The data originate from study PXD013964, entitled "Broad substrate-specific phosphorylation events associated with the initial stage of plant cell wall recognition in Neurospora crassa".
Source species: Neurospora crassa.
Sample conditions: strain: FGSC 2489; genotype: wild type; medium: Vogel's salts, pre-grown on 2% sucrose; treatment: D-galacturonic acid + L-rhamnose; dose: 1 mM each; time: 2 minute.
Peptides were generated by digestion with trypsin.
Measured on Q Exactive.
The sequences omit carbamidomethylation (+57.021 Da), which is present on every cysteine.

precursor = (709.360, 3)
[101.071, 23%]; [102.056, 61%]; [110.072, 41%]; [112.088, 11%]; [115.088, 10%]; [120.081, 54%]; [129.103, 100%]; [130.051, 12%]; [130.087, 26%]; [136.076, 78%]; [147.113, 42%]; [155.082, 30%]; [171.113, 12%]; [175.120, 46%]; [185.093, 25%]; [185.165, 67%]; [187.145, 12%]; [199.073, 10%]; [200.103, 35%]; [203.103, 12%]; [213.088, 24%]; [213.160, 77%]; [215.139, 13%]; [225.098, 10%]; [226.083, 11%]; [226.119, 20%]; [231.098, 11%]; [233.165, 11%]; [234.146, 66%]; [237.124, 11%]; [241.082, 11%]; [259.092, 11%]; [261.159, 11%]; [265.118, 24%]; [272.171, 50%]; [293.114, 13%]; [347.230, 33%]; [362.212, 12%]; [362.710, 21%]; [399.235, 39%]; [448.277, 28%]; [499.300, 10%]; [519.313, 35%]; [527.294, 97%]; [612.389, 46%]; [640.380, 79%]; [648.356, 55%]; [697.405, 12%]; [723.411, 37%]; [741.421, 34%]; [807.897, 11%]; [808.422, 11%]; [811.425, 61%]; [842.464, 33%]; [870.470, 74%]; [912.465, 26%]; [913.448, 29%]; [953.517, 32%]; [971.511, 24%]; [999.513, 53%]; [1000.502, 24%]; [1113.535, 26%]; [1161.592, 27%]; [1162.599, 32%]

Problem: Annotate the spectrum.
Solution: 147.113 = y1 +K; 234.146 = y2 +S; 347.230 = y3 +L; 448.277 = y4 +T; 519.313 = y5 +A; 648.356 = y6 +E; 811.425 = y7 +Y; 912.465 = y8 +T; 399.235 = b3 +RIE; 527.294 = b4 +Q; 640.380 = b5 +L; 741.421 = b6 +T; 870.470 = b7 +E; 999.513 = b8 +E; 129.103 = y1-H2O; 130.087 = y1-NH3; 723.411 = b6-H2O; 362.212 = b6-H2O^2; 499.300 = a4; 971.511 = a8; 185.093 = internal TT-H2O; 187.145 = internal LT-CO; 203.103 = internal TT; 213.088 = internal TE-H2O; 215.139 = internal LT; 231.098 = internal TE; 237.124 = internal TY-CO; 241.082 = internal EE-H2O; 259.092 = internal EE; 265.118 = internal TY; 293.114 = internal YE; 101.071 = immonium Q; 102.056 = immonium E; 112.088 = immonium R-NH3; 136.076 = immonium Y

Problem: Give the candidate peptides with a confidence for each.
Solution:
#1 RIEQLTEENTTYEATLSK (0.99)